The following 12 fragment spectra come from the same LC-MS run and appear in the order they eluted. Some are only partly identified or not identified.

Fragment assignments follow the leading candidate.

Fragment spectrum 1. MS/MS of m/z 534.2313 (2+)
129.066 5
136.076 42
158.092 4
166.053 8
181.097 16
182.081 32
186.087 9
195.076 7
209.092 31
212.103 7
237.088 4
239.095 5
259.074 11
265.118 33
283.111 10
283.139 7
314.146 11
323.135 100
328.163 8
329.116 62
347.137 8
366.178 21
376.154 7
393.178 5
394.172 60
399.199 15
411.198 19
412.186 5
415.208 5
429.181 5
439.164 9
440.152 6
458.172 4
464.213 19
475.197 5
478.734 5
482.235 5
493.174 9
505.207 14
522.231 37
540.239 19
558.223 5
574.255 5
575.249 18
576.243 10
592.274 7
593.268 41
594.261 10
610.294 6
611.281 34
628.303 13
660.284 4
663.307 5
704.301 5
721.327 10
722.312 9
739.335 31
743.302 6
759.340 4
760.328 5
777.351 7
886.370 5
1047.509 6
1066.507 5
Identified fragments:
182.08: y1 +Y
329.12: y2 +M[Oxidation]
412.19: b4
540.24: b5 +Q
611.28: b6 +A
739.34: b7 +Q
886.37: b8 +M[Oxidation]
265.12: y2-CH4SO
393.18: y3-CH4SO
439.16: y3-H2O
440.15: y3-NH3
464.21: y4-CH4SO
592.27: y5-CH4SO
663.31: y6-CH4SO
777.35: y7-CH4SO
209.09: b2-H2O
323.14: b3-H2O
394.17: b4-H2O
522.23: b5-H2O
593.27: b6-H2O
721.33: b7-H2O
722.31: b7-NH3
158.09: NA-CO internal
186.09: NA internal
212.10: PN internal
283.14: PNA internal
314.15: NAQ internal
328.16: QAQ internal
347.14: AQM[Oxidation] internal
399.20: AQAQ internal
411.20: PNAQ internal
475.20: QAQM[Oxidation] internal
482.24: PNAQA internal
610.29: PNAQAQ internal
136.08: imm. Y
Assignment: EPNAQAQM[Oxidation]Y - 99%
Backbone bonds with an ion: 5 of 8

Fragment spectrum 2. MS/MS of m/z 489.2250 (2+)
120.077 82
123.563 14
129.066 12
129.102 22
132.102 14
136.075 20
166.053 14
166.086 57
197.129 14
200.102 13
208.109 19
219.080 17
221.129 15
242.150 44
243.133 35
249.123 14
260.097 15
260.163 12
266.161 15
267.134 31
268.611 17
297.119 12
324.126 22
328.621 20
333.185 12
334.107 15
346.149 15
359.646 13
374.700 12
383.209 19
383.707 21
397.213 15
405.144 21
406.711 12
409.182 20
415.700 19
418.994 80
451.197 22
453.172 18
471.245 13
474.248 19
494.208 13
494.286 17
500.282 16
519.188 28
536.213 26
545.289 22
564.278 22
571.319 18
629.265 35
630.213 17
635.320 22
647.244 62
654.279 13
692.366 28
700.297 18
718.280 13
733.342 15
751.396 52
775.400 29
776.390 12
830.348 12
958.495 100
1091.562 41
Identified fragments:
132.10: y1 +L
260.16: y2 +Q
219.08: b2 +M[Oxidation]A
334.11: b3 +D
405.14: b4 +A
519.19: b5 +N
647.24: b6 +Q
718.28: b7 +A
242.15: y2-H2O
243.13: y2-NH3
630.21: b6-NH3
Assignment: M[Oxidation]ADANQAQL - 99%
Backbone bonds with an ion: 7 of 8

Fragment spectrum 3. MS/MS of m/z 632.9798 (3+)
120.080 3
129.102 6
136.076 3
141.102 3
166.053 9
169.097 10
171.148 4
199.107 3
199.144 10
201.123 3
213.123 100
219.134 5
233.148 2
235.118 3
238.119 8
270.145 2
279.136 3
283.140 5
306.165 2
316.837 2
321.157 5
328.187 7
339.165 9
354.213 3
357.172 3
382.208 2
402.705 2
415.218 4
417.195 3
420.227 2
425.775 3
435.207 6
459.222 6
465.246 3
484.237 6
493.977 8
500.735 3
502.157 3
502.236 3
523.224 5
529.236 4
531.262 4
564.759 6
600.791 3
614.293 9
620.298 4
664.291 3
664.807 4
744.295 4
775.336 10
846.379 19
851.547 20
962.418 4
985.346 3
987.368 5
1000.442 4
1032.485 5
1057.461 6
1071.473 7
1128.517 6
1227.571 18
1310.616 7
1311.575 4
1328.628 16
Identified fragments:
213.12: y2 +PP
169.10: b2 +AP
531.26: b5 +PHQ
846.38: b8 +EGE
1000.44: b10 +PG
500.74: b10²⁺
1071.47: b11 +A
1128.52: b12 +G
564.76: b12²⁺
1227.57: b13 +V
614.29: b13²⁺
1328.63: b14 +T
664.81: b14²⁺
1310.62: b14-H2O
1311.58: b14-NH3
141.10: a2
199.11: TP internal
201.12: VT internal
235.12: PH internal
270.15: TPA internal
283.14: PGAG internal
382.21: PGAGV internal
Assignment: APPHQEGEPGAGVTPASTPP - 90%
Backbone bonds with an ion: 9 of 19

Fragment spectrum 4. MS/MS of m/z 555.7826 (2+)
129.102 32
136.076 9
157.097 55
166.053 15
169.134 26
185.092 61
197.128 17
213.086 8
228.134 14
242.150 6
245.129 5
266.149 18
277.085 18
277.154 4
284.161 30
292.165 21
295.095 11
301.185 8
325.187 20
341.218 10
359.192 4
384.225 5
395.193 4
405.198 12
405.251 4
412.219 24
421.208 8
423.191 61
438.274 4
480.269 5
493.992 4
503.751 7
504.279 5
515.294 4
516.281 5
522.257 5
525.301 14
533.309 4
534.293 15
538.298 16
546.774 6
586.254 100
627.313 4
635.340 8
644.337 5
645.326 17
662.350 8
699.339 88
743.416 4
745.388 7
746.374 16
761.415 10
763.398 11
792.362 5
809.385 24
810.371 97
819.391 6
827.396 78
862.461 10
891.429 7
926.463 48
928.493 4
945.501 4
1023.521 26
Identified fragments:
166.05: y1 +M[Oxidation]
295.10: y2 +E
423.19: y3 +K
586.25: y4 +Y
699.34: y5 +L
827.40: y6 +Q
926.46: y7 +V
1023.52: y8 +P
185.09: b2 +SP
284.16: b3 +V
412.22: b4 +Q
525.30: b5 +L
945.50: b8 +YKE
277.09: y2-H2O
359.19: y3-CH4SO
522.26: y4-CH4SO
635.34: y5-CH4SO
763.40: y6-CH4SO
809.39: y6-H2O
810.37: y6-NH3
405.20: y6-H2O²⁺
862.46: y7-CH4SO
503.75: y8-NH3²⁺
266.15: b3-H2O
395.19: b4-NH3
157.10: a2
384.23: a4
546.77: p-H2O²⁺
169.13: PV-CO internal
197.13: PV internal
228.13: VQ internal
242.15: QL internal
277.15: LY internal
292.17: YK internal
325.19: PVQ internal
341.22: VQL internal
405.25: LYK internal
421.21: YKE internal
438.27: PVQL internal
504.28: VQLY internal
533.31: QLYK internal
534.29: LYKE internal
136.08: imm. Y
Assignment: SPVQLYKEM[Oxidation] - 99%
Backbone bonds with an ion: 8 of 8

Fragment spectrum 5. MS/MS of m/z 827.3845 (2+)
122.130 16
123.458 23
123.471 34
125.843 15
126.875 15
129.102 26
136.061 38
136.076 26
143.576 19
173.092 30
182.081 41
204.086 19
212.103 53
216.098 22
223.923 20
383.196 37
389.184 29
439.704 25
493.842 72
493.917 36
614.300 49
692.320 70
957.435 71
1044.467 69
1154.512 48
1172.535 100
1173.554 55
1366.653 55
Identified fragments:
182.08: y1 +Y
389.18: b3 +YPQ
614.30: b5 +PQ
957.44: b8 +SQQ
1044.47: b9 +S
1172.54: b10 +Q
1154.51: b10-H2O
136.08: imm. Y
Assignment: YPQPQSQQSQQTAY - 90%
Backbone bonds with an ion: 6 of 13

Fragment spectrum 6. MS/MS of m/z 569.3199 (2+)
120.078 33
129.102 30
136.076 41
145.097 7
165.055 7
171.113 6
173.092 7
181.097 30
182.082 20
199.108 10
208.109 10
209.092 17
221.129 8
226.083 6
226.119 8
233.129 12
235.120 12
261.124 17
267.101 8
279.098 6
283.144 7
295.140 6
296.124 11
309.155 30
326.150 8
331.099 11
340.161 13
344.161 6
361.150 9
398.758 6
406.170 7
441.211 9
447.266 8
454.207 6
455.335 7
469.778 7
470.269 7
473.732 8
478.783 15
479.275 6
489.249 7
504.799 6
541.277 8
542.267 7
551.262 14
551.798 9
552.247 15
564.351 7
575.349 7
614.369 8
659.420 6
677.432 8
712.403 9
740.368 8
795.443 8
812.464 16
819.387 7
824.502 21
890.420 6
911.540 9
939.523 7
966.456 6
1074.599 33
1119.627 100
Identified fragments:
182.08: y1 +Y
296.12: y2 +N
812.46: y6
911.54: y7 +V
504.80: y8²⁺ +P
478.78: b8²⁺
279.10: y2-NH3
795.44: y6-NH3
209.09: b2-H2O
564.35: b5-H2O
677.43: b6-H2O
824.50: b7-H2O
939.52: b8-NH3
469.78: b8-H2O²⁺
470.27: b8-NH3²⁺
199.11: a2
136.08: imm. Y
Assignment: EPVKKIFNY - 99%
Backbone bonds with an ion: 5 of 8

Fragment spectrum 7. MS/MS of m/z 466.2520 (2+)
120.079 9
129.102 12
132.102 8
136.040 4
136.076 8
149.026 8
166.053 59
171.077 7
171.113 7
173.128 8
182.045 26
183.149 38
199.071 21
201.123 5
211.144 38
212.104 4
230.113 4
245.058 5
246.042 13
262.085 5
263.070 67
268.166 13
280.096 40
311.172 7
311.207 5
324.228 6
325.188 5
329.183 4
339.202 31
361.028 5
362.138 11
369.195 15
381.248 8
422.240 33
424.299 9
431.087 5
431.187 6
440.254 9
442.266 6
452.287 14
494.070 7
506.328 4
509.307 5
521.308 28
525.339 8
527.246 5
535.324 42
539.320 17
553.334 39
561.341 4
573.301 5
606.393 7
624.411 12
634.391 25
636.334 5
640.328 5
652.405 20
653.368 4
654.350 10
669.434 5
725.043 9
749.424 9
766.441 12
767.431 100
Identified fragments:
166.05: y1 +M[Oxidation]
280.10: y2 +N
211.14: b2 +PI
339.20: b3 +Q
440.25: b4 +T
553.33: b5 +L
652.41: b6 +V
766.44: b7 +N
262.09: y2-H2O
263.07: y2-NH3
362.14: y3-NH3
422.24: b4-H2O
535.32: b5-H2O
634.39: b6-H2O
749.42: b7-NH3
183.15: a2
311.21: a3
525.34: a5
624.41: a6
212.10: QT-H2O internal
230.11: QT internal
442.27: QTLV internal
Assignment: PIQTLVNM[Oxidation] - 70%; LPIGATVNM[Oxidation] - 15%
More than one sequence is compatible with the scan.

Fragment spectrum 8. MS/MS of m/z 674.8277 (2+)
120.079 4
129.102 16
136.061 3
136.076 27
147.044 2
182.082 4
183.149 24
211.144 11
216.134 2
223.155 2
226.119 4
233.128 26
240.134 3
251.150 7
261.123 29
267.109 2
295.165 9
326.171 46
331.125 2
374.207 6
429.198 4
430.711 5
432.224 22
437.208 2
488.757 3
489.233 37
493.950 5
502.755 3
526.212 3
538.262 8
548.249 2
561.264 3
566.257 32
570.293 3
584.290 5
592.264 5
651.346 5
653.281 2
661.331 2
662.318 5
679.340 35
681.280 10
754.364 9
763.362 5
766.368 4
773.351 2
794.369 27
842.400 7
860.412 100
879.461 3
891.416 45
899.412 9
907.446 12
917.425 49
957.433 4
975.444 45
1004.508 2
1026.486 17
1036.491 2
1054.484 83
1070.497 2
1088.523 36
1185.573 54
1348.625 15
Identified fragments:
182.08: y1 +Y
295.17: y2 +I
432.22: y3 +H
561.26: y4 +E
662.32: y5 +T
763.36: y6 +T
860.41: y7 +P
430.71: y7²⁺
975.44: y8 +D
1088.52: y9 +L
1185.57: y10 +P
261.12: b2 +YP
374.21: b3 +L
489.23: b4 +D
917.43: b8
1054.48: b9 +H
584.29: b10²⁺ +I
842.40: y7-H2O
957.43: y8-H2O
899.41: b8-H2O
233.13: a2
1026.49: a9
183.15: PL-CO internal
211.14: PL internal
223.16: HI-CO internal
251.15: HI internal
267.11: EH internal
326.17: PLD internal
429.20: PTTE internal
566.26: PTTEH internal
679.34: PTTEHI internal
136.08: imm. Y
Assignment: YPLDPTTEHIY - 99%
Backbone bonds with an ion: 10 of 10

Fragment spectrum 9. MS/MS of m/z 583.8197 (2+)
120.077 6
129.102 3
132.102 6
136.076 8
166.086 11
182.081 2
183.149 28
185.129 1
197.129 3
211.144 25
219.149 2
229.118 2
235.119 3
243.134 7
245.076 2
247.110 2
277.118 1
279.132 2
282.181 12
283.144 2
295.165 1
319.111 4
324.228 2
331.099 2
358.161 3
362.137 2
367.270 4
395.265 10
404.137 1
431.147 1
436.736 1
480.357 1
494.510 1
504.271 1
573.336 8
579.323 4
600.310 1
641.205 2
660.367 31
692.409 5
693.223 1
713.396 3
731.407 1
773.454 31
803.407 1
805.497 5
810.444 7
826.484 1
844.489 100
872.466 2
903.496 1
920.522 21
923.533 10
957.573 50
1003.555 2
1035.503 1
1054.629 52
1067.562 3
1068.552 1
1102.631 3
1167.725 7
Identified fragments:
132.10: y1 +L
295.17: y2 +Y
579.32: y4 +RQ
692.41: y5 +L
805.50: y6 +L
920.52: y7 +D
1067.56: y8 +M[Oxidation]
247.11: b2 +VM[Oxidation]
362.14: b3 +D
872.47: b7
436.74: b7²⁺
903.50: y7-NH3
1003.56: y8-CH4SO
136.08: imm. Y
Assignment: VM[Oxidation]DLLRQYL - 90%
Backbone bonds with an ion: 7 of 8
Looks chimeric with: IPIALSGRDIL, charge 2, m/z 584.36; its peaks: b2 211.14, b3 324.23, b4 395.27, y5 573.34, y6 660.37, y7 773.45, y8 844.49, b9 923.53, y9 957.57, y10 1054.63

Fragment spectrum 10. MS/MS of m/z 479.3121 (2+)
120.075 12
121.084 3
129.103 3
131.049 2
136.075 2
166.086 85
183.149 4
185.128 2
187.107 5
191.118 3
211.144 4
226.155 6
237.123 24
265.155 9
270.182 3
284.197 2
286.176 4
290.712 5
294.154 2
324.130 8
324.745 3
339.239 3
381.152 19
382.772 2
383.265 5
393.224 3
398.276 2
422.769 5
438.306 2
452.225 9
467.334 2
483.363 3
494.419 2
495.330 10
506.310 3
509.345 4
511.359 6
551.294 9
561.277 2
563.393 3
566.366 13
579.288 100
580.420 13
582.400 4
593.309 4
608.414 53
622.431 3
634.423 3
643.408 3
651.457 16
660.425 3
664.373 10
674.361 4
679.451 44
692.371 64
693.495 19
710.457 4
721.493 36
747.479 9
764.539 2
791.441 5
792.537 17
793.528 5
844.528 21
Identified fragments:
166.09: y1 +F
237.12: y2 +A
747.48: y7
844.53: y8 +P
422.77: y8²⁺
211.14: b2 +LP
339.24: b3 +K
438.31: b4 +V
495.33: b5 +G
608.41: b6 +L
721.49: b7 +I
792.54: b8 +A
183.15: a2
467.33: a5
580.42: a6
764.54: a8
270.18: VGL internal
284.20: GLI internal
383.27: VGLI internal
398.28: KVGL internal
Assignment: LPKVGLIAF - 99%
Backbone bonds with an ion: 8 of 8

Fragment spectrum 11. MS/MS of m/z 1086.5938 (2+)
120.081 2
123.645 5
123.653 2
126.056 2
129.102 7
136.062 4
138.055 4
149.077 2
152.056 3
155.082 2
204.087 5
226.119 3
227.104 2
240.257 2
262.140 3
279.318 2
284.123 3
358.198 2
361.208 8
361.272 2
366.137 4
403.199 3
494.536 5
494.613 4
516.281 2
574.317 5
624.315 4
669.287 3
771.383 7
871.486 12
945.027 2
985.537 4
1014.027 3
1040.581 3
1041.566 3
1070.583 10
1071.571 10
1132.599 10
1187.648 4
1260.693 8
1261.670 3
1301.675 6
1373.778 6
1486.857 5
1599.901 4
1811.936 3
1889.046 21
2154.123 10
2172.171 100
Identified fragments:
262.14: y2 +DK
361.21: y3 +V
574.32: y5 +NV
871.49: y8 +PSL
985.54: y9 +N
1132.60: y10 +F
1260.69: y11 +K
1373.78: y12 +L
1486.86: y13 +L
1889.05: y17
945.03: y17²⁺
155.08: b2 +GP
284.12: b3 +E
1040.58: b10
1187.65: b11 +F
1301.68: b12 +N
129.10: y1-H2O
2172.17: p
403.20: PTGF internal
516.28: PTGFL internal
120.08: imm. F
Assignment: GPEPTGFLLKFNPSLNVVDK - 99%
Backbone bonds with an ion: 11 of 19

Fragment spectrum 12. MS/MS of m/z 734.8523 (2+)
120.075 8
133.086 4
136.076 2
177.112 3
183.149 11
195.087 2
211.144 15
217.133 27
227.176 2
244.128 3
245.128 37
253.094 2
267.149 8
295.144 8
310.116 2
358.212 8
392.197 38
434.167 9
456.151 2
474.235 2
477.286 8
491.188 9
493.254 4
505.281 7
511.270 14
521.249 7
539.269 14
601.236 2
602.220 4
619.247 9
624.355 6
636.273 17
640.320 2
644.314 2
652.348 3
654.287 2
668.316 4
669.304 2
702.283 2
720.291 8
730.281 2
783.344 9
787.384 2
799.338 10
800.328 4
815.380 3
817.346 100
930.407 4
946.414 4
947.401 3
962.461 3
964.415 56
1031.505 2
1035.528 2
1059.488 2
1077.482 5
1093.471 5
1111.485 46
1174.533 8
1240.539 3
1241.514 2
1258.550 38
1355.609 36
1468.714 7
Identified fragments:
434.17: y3 +HDY
491.19: y4 +G
619.25: y5 +Q
720.29: y6 +T
817.35: y7 +P
964.42: y8 +F
1111.49: y9 +F
1258.55: y10 +F
1355.61: y11 +P
211.14: b2 +IP
358.21: b3 +F
505.28: b4 +F
652.35: b5 +F
1035.53: b9
644.31: b11²⁺ +HD
601.24: y5-H2O
602.22: y5-NH3
702.28: y6-H2O
799.34: y7-H2O
800.33: y7-NH3
1093.47: y9-H2O
1240.54: y10-H2O
1241.51: y10-NH3
669.30: y11-H2O²⁺
183.15: a2
477.29: a4
624.36: a5
195.09: GH internal
217.13: PF-CO internal
245.13: PF internal
253.09: HD internal
267.15: FF-CO internal
295.14: FF internal
310.12: GHD internal
392.20: PFF internal
474.24: FPTQ internal
521.25: PTQGH internal
636.27: PTQGHD internal
136.08: imm. Y
Assignment: IPFFFPTQGHDY - 99%
Backbone bonds with an ion: 10 of 11

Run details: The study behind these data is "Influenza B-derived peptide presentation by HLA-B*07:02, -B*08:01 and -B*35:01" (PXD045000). Organism of origin: Homo sapiens. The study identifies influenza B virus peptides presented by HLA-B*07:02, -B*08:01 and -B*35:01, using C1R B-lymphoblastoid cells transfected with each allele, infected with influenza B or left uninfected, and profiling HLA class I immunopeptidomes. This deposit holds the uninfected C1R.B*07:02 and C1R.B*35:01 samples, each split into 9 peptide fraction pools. The sample: strain: C1R.B*35:01; material: B-lymphoblastoid cells; genotype: transfected with HLA-B*35:01; treatment: uninfected; extract: HLA class I peptides immunopurified with W6/32 antibody; fraction: pool 8. Take into account that no protease digestion was applied to these peptides. Measurements were performed with Q Exactive as the instrument.